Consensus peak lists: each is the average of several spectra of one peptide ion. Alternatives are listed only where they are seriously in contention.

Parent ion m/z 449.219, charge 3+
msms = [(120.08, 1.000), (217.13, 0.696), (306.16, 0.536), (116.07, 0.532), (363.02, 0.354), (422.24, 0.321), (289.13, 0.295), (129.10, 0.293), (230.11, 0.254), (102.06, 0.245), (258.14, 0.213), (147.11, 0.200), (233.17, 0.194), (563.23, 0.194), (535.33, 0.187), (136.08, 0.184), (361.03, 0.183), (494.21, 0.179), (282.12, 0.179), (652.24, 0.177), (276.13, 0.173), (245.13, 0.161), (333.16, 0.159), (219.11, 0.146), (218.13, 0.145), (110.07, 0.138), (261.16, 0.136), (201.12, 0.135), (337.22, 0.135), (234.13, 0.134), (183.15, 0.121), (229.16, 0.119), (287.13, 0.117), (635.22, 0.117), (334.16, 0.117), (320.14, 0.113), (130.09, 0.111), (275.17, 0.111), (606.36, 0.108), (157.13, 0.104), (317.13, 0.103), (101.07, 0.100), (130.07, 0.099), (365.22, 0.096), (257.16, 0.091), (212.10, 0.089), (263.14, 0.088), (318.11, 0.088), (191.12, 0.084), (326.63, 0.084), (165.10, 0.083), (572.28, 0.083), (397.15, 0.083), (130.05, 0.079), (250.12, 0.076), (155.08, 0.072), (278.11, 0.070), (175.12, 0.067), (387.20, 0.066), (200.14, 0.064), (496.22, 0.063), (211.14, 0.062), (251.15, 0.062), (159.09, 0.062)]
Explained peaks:
147.11,y1 +K
275.17,y2 +Q
422.24,y3 +F
535.33,y4 +L
606.36,y5 +A
219.11,b2 +FA
333.16,b3 +N
496.22,b4 +Y
129.10,y1-18
130.09,y1-17
257.16,y2-18
258.14,y2-17
191.12,a2
101.07,imm. Q
102.06,imm. E
120.08,imm. F
136.08,imm. Y
Proposed peptide: FANYDEALFQK
Est. probability: 0.99
Mods: none
Chemical formula: C63H88N14O19
Monoisotopic mass: 1344.6350 Da
Backbone bonds with an ion: 8 of 10

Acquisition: Taxonomy: Escherichia coli. Peptides were fragmented with HCD.